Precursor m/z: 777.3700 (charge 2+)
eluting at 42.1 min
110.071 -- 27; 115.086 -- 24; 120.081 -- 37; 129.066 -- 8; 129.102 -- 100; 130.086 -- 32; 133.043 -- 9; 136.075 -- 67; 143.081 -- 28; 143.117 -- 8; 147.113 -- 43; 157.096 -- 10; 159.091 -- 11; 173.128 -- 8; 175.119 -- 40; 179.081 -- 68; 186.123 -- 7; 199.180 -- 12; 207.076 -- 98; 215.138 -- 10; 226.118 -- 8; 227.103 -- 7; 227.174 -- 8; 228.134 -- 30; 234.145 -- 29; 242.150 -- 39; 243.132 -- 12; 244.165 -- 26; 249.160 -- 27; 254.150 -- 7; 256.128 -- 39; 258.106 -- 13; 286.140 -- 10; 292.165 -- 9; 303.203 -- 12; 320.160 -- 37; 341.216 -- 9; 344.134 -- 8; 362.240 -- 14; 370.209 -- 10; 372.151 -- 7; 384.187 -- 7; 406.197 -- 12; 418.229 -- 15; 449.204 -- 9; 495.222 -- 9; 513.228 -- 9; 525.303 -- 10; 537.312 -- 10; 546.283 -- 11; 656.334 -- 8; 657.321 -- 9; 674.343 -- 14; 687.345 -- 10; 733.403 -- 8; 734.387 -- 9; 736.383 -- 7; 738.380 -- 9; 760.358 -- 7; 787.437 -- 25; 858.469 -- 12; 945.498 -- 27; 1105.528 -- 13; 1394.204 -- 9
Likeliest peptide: [Carbamyl]-YLEC[Carbamidomethyl]SALQQDGVK, probability 99%
Mods: carbamylation on the N-terminus and carbamidomethylation on C4; Elemental formula: C65H104N18O24S; Monoisotopic mass: 1552.7192 Da; Backbone bonds with an ion: 11 of 12; Protein match: Rho-related GTP-binding protein RhoG (RHOG, P84095); Protein positions: 154-166; Organism: Homo sapiens; Measured neutral mass: 1552.725 Da
Assigned peaks: 129.10 = y1-H2O; 130.09 = y1-NH3; 133.04 = Imm-C(cam); 136.08 = Imm-Y; 147.11 = y1; 157.10 = internal GV; 179.08 = a1; 207.08 = b1; 215.14 = internal LE-CO; 242.15 = internal LQ; 243.13 = internal LE; 292.17 = a2; 303.20 = y3; 320.16 = b2; 370.21 = internal LQQ; 372.15 = internal QQD; 418.23 = y4; 449.20 = b3; 546.28 = y5; 656.33 = y6-H2O; 657.32 = y6-NH3; 674.34 = y6; 787.44 = y7; 858.47 = y8; 945.50 = y9; 1105.53 = y10

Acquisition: The biological material was derived from Homo sapiens. Sample details: material: lung tissue; clinical group: lung squamous cell carcinoma tumor; method: label-free LC-MS/MS, Q Exactive, basic reversed-phase fractionation; fraction: bRPLC fraction 09. The proteins underwent trypsin digestion. Dissociation method: HCD.